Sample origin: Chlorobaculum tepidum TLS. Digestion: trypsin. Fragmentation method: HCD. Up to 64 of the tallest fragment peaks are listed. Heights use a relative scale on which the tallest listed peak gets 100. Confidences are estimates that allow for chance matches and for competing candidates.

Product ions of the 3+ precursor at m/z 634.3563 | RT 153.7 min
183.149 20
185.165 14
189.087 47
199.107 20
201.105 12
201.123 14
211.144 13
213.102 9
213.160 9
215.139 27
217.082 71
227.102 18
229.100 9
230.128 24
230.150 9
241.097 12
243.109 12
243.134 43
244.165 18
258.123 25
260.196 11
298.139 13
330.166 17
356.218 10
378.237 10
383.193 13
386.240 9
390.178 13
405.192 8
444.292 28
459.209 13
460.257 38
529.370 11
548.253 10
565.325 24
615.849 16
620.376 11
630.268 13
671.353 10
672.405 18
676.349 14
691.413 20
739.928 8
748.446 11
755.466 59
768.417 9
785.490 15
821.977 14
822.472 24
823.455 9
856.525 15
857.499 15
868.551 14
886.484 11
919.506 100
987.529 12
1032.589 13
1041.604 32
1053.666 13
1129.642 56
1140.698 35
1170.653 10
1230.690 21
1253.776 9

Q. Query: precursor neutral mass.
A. Take the m/z, subtract 1.00728, multiply what remains by 3, and you get 1900.047 Da.

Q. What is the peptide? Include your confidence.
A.
1. SEIELVTPLPMAFTKPK (firm)

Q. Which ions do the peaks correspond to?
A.
| m/z | ion |
|---|---|
| 189.09 | a2 |
| 217.08 | b2 |
| 244.17 | y2 |
| 330.17 | b3 |
| 356.22 | internal-IEL |
| 459.21 | b4 |
| 460.26 | y8++ |
| 548.25 | internal-PMAFT |
| 565.33 | y10++ |
| 615.85 | y11++ |
| 620.38 | y5 |
| 676.35 | internal-PMAFTK |
| 691.41 | y6 |
| 919.51 | y8 |
| 1032.59 | y9 |
| 1129.64 | y10 |
| 1230.69 | y11 |
Probably co-isolated: WAFNQISGKLPEGVILK (3+, m/z 634.03): b2 258.12, y2 260.20, b3 405.19, y5 529.37, y7 755.47, y8 868.55, y10 1053.67, y11 1140.70, y12 1253.78